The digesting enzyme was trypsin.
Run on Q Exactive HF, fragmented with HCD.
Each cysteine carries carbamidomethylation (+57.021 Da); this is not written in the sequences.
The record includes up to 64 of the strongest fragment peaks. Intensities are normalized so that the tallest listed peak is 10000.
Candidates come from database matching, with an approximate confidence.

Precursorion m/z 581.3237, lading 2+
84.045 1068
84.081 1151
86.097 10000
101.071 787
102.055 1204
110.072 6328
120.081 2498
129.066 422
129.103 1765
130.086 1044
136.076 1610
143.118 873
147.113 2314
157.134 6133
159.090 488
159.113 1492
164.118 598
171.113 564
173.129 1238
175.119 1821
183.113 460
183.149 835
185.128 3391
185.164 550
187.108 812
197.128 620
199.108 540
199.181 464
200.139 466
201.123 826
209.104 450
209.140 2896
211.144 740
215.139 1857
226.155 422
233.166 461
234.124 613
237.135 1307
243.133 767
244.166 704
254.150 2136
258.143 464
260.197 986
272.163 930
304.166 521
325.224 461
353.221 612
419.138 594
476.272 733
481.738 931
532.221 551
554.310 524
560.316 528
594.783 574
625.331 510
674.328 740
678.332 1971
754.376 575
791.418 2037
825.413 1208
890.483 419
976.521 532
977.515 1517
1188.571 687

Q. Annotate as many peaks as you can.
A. 147.11 y1 | 260.20 y2 | 476.27 y4 | 678.33 y6 | 791.42 y7 | 890.48 y8 | 977.52 y9 | 185.13 b2 | 272.16 b3 | 129.10 y1-H2O | 130.09 y1-NH3 | 254.15 b3-H2O | 353.22 b4-H2O | 157.13 a2 | 244.17 a3 | 159.11 internal SV-CO | 173.13 internal LS-CO | 183.11 internal LS-H2O | 187.11 internal SV | 201.12 internal LS | 215.14 internal EI-CO | 243.13 internal EI | 419.14 internal SDSE | 84.05 immonium E-H2O | 84.08 immonium K-NH3 | 86.10 immonium L/I | 102.06 immonium E

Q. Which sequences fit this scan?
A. ALSVISDSEIK
Confidence: secure
Runners-up: none
Looks chimeric with: HVFGIPEHAESYSLR (3+, m/z 581.30): 175.12 y1 | 237.14 b2 | 554.31 b5 | 625.33 y5 | 754.38 y6 | 825.41 y7 | 1188.57 y10